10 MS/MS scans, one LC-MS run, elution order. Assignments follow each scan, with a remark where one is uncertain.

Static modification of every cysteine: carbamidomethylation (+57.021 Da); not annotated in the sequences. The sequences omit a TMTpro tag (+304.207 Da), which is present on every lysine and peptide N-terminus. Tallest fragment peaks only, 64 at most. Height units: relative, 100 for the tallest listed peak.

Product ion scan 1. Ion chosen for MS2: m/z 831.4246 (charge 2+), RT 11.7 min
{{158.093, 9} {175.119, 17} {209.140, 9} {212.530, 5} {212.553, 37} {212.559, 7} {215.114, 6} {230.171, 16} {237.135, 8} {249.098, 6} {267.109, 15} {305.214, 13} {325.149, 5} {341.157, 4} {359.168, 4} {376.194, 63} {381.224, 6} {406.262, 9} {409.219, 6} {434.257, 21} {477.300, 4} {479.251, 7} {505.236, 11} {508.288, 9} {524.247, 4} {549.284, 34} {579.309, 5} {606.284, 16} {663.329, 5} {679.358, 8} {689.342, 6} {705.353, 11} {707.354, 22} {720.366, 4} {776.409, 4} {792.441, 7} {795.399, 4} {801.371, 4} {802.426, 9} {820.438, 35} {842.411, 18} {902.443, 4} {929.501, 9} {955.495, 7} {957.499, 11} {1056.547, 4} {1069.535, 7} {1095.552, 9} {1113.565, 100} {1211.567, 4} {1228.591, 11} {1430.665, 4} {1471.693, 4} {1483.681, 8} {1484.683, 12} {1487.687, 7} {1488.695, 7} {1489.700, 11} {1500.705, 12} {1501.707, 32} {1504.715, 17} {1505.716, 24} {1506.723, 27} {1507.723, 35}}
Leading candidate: EDGGLDGAGTPRGR 0.90
Assignments:
ion	m/z
y12	1113.565
b2	549.284
b12-NH3^2	707.354
b1	434.257
y1	175.119
y13-NH3^2	606.284
tag ion	305.214
y13	1228.591
y12-H2O	1095.552
a1	406.262
y1-NH3	158.093
y2-NH3	215.114
b4	663.329
y11	1056.547
y13-NH3	1211.567
b5	776.409

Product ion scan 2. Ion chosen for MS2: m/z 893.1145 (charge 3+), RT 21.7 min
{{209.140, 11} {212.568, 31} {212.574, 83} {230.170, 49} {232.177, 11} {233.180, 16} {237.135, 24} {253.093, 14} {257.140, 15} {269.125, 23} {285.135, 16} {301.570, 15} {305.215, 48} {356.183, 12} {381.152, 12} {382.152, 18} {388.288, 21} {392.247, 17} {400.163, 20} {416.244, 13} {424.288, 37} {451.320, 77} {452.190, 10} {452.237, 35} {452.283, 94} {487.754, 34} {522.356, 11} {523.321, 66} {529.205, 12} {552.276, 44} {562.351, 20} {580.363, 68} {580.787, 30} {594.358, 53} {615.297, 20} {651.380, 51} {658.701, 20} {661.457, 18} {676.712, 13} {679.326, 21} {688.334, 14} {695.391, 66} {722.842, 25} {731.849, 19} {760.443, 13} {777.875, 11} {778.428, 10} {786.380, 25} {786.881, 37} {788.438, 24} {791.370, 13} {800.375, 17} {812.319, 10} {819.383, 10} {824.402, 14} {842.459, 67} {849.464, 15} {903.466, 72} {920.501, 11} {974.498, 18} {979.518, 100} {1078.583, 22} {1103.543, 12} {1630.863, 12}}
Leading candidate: FAAGHDAEGSQSHVHFDEK 0.99
Assignments:
ion	m/z
y5	979.518
b1	452.283
y1	451.320
b6	903.466
y2	580.363
y4	842.459
y3	695.391
b2	523.321
b3	594.358
b4	651.380
tag ion	305.215
b8^2	552.276
a1	424.288
b6^2	452.237
b7^2	487.754
b9^2	580.787
b12-H2O^2	722.842
internal HV	237.135
b5	788.438
y6	1078.583
b11-H2O^2	679.326
internal HFD	400.163
b10-H2O^2	615.297
y2-H2O	562.351
b12^2	731.849
b7	974.498
b13^2	800.375
internal HF	285.135
internal HF-CO	257.140
internal HD	253.093
b11^2	688.334
a5	760.443
b13-H2O^2	791.370
internal HFDE	529.205
b8	1103.543
internal AGHD	381.152
internal HV-CO	209.140

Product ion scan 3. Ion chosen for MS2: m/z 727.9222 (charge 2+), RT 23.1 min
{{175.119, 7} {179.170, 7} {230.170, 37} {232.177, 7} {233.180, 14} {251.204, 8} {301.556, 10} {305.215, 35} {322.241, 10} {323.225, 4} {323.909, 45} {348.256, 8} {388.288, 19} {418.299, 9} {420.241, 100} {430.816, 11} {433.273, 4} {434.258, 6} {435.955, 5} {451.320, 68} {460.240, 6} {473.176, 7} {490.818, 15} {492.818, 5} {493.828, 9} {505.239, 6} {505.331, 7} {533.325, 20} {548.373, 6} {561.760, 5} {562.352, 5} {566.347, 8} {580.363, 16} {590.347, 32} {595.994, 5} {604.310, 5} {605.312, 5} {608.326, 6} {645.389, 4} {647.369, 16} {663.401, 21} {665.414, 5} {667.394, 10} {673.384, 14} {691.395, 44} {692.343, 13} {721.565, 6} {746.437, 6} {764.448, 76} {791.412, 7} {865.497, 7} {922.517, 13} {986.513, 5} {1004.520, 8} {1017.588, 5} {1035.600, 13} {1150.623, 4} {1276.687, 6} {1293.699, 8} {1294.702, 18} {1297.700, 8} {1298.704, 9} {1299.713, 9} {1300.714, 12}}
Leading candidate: DLGTPSEK 0.60; or DIGTPSEK 0.35
Mass alone cannot separate the I and L versions.
Assignments under the best match:
ion	m/z
b1	420.241
y4	764.448
y1	451.320
b4	691.395
tag ion	305.215
b3	590.347
a4	663.401
b2	533.325
y2	580.363
b4-H2O	673.384
y7	1035.600
y6	922.517
y3	667.394
b7	1004.520
a2	505.331
y5	865.497
y4-H2O	746.437
a3	562.352
b7-H2O	986.513
y7-H2O	1017.588

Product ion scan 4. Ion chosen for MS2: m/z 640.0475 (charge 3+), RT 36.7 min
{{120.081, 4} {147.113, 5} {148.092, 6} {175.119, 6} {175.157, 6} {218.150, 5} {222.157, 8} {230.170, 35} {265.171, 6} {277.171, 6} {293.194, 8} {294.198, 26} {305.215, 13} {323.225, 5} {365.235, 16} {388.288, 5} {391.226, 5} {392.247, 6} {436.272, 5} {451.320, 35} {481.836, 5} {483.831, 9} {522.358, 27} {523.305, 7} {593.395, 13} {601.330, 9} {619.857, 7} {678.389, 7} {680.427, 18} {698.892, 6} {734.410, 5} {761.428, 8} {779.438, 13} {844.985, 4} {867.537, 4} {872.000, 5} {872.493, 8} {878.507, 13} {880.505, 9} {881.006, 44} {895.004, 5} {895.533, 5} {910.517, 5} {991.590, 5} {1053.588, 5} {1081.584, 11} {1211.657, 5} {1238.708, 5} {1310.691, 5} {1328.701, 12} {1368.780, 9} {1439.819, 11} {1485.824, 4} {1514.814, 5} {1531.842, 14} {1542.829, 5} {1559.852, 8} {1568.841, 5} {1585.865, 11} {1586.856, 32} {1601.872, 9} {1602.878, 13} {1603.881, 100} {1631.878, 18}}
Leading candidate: SRFTVLTESAAK 0.99
Assignments:
ion	m/z
y1	451.320
y2	522.358
y4	680.427
y3	593.395
tag ion	305.215
b5-NH3	878.507
b4-NH3	779.438
b3-NH3	678.389
b8^2	619.857
b10^2	698.892
b1	392.247
y6	910.517
b8	1238.708
b11^2	734.410
b5	895.533
b6-NH3	991.590
imm. F	120.081
a5	867.537

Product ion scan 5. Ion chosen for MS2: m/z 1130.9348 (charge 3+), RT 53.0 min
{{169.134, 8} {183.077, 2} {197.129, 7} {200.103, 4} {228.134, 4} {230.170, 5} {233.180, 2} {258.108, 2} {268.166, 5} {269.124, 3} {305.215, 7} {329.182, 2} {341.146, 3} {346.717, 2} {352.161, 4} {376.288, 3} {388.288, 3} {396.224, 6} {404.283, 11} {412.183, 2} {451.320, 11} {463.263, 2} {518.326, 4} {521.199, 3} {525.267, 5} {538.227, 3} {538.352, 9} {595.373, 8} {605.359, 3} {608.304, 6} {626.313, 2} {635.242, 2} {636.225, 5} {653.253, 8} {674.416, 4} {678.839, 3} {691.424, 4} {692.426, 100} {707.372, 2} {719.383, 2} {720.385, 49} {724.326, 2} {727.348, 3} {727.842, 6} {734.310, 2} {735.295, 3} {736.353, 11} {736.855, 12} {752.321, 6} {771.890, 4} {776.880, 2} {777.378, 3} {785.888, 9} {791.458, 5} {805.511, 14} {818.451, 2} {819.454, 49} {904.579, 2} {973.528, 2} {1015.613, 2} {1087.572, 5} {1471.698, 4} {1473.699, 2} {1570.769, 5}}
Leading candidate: VNSDVPGNM(ox)ADDVPVAQETVQVIPGSK 0.99
Assignments:
ion	m/z
y4	692.426
b5	819.454
b4	720.385
y5	805.511
y1	451.320
b1	404.283
y2	538.352
y3	595.373
internal VP-CO	169.134
internal VP	197.129
tag ion	305.215
internal PVAQ	396.224
internal PVAQE	525.267
b8	1087.572
b13-CH4SO	1570.769
internal PVA	268.166
a5	791.458
b12-CH4SO	1471.698
y4-H2O	674.416
internal VQ	228.134
b2	518.326
internal AQ	200.103
a1	376.288
internal PGN	269.124
b3	605.359
internal PVAQET	626.313
y6	904.579
internal TVQ	329.182
internal QE	258.108
b7	973.528
y4^2	346.717
y7-NH3	1015.613

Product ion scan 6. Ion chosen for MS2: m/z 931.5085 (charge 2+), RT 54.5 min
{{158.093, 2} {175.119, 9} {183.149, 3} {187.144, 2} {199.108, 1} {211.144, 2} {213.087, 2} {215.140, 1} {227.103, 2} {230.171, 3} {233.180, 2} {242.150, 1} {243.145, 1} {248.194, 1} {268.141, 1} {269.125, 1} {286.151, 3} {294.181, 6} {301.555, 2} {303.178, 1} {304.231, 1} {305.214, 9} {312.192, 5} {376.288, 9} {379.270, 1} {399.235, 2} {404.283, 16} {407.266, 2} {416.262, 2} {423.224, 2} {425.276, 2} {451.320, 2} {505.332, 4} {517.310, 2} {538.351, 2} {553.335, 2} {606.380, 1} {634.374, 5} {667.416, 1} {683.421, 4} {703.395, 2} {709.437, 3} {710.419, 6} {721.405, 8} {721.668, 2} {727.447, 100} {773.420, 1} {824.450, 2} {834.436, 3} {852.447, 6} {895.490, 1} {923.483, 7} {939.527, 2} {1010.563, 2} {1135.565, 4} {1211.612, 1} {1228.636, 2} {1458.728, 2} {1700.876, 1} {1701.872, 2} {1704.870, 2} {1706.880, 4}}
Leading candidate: VTESMAPDPLTLQR 0.99
Assignments:
ion	m/z
y6	727.447
b1	404.283
a1	376.288
y1	175.119
tag ion	305.214
b4	721.405
b6	923.483
b5	852.447
internal PLT-H2O	294.181
y6-NH3	710.419
b3	634.374
internal PLT	312.192
b8	1135.565
b2	505.332
b5-H2O	834.436
y2-NH3	286.151
internal PL-CO	183.149
y6-H2O	709.437
y8	939.527
b4-H2O	703.395
y11	1228.636
internal PLTLQ	553.335
internal PL	211.144
internal PDPL	423.224
y3	416.262
internal PLTL	425.276
y13	1458.728
internal LT-CO	187.144
internal PD	213.087
y1-NH3	158.093
y4	517.310
y9	1010.563
y3-NH3	399.235
a5	824.450
y2	303.178
internal LT	215.140
a3	606.380
y11-NH3	1211.612
a6	895.490
internal LQ	242.150

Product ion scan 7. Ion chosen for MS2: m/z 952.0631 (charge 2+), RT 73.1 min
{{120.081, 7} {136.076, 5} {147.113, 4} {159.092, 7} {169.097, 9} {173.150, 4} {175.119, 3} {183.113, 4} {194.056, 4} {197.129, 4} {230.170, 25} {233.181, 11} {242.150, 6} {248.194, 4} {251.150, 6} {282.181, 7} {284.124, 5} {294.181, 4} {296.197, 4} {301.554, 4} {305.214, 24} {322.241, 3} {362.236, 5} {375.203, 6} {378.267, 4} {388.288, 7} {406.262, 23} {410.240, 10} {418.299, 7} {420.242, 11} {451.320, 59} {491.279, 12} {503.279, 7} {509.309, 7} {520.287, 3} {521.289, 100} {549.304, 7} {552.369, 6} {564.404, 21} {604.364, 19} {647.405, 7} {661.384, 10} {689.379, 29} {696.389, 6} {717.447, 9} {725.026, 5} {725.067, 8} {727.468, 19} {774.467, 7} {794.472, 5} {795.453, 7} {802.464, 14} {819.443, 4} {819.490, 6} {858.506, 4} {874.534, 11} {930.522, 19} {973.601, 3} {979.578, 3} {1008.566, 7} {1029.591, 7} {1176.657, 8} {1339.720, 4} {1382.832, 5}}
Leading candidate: TDPALQVFYIK 0.99
Assignments:
ion	m/z
b2	521.289
y1	451.320
b4	689.379
tag ion	305.214
b1	406.262
y2	564.404
b6	930.522
y3	727.468
b5	802.464
y4	874.534
a4	661.384
internal PALQ	410.240
internal PA	169.097
b8	1176.657
internal PAL	282.181
b2-H2O	503.279
internal PALQV	509.309
imm. F	120.081
a5	774.467
b7	1029.591
internal QVF	375.203
internal LQ	242.150
y9	1382.832
imm. Y	136.076
internal DPA	284.124
b9	1339.720
a1	378.267
y5	973.601

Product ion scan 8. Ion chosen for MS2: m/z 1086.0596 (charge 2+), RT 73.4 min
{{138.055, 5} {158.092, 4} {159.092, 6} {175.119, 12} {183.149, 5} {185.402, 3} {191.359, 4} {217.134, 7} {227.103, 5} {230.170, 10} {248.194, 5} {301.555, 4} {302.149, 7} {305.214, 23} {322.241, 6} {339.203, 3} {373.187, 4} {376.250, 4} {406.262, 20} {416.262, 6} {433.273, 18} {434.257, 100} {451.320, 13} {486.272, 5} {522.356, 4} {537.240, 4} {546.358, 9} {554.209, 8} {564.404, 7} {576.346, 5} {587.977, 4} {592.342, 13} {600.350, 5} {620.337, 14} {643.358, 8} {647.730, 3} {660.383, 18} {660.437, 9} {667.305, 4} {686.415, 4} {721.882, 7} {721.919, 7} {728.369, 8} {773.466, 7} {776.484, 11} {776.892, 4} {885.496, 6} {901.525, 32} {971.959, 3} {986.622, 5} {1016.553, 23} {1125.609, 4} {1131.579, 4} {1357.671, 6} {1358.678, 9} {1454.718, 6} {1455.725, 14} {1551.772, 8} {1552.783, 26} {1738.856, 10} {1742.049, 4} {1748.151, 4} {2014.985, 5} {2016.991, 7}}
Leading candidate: EWPPPEDDQLPFGALR 0.99
Assignments:
ion	m/z
b1	434.257
y8	901.525
tag ion	305.214
y9	1016.553
a1	406.262
y6	660.383
b2	620.337
a2	592.342
y1	175.119
y12+i	1358.678
y14	1551.772
y6-NH3	643.358
internal PPEDD	554.209
y7	773.466
internal PFG	302.149
y4	416.262
y12	1357.671
imm. W	159.092
y13	1454.718
internal QLPF	486.272
internal PE	227.103
internal PFGA	373.187
y10	1131.579
y1-NH3	158.092
internal QLP	339.203

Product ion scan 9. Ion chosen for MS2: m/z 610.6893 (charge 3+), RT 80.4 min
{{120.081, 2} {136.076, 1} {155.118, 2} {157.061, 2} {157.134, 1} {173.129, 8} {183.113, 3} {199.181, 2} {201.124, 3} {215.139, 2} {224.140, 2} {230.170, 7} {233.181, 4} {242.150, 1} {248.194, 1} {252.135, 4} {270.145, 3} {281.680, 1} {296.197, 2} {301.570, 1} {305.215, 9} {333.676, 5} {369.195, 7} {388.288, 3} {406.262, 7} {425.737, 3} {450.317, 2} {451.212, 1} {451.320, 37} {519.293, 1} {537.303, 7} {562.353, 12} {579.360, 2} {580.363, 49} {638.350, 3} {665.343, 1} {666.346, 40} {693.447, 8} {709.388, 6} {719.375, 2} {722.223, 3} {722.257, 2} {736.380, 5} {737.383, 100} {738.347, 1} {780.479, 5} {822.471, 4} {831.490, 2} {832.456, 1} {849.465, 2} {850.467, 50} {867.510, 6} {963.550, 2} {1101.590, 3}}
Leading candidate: TMEALLSSIEK 0.99
Assignments:
ion	m/z
b4	737.383
b5	850.467
y2	580.363
b3	666.346
y1	451.320
y2-H2O	562.353
tag ion	305.215
internal LS-CO	173.129
y3	693.447
b2	537.303
b1	406.262
y5	867.510
a4	709.388
y4	780.479
a5	822.471
internal LS	201.124
a3	638.350
internal LS-H2O	183.113
b4-H2O	719.375
b6	963.550
b5-H2O	832.456
b2-H2O	519.293
y2-H2O^2	281.680

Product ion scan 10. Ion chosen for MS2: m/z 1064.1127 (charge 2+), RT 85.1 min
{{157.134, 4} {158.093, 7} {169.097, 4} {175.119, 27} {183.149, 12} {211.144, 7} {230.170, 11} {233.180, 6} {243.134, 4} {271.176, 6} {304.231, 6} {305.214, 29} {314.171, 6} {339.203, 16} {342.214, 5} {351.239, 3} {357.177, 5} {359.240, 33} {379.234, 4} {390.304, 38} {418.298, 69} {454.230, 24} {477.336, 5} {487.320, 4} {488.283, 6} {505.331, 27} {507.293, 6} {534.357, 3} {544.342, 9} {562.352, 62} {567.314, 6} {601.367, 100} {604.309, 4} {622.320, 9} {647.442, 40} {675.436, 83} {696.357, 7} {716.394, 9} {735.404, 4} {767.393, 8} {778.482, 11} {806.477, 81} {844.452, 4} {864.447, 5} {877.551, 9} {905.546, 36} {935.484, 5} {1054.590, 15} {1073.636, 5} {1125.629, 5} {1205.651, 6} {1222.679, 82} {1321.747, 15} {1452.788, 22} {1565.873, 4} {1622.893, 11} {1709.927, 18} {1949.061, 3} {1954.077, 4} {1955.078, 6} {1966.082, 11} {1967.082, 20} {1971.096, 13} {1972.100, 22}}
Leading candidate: LSGIMVPAPIQDLEALR 0.99
Assignments:
ion	m/z
y5	601.367
b4	675.436
y11	1222.679
b5	806.477
b1	418.298
b3	562.352
a4	647.442
a1	390.304
b6	905.546
y3	359.240
tag ion	305.214
b2	505.331
y1	175.119
internal PIQD	454.230
y13	1452.788
y16	1709.927
internal PIQ	339.203
y12	1321.747
y9	1054.590
internal PI-CO	183.149
y15	1622.893
a5	778.482
a6	877.551
b3-H2O	544.342
internal PAPIQD	622.320
y6	716.394
internal PI	211.144
internal PIQDLE	696.357
y1-NH3	158.093
y11-NH3	1205.651
y4	488.283
internal PAPIQ	507.293
y2-NH3	271.176
internal LEA	314.171
internal PIQDL	567.314
y10	1125.629
y3-NH3	342.214
b8	1073.636
a2	477.336
internal IQD	357.177
internal LE	243.134
y7	844.452
y14	1565.873
internal PAPI	379.234
internal PA	169.097
b2-H2O	487.320
a3	534.357

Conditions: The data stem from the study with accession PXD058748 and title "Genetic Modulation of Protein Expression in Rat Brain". The biological material was derived from Rattus norvegicus. Conditions of this sample: material: whole brain. Proteolysis: trypsin. Run on Orbitrap Fusion, fragmented with HCD.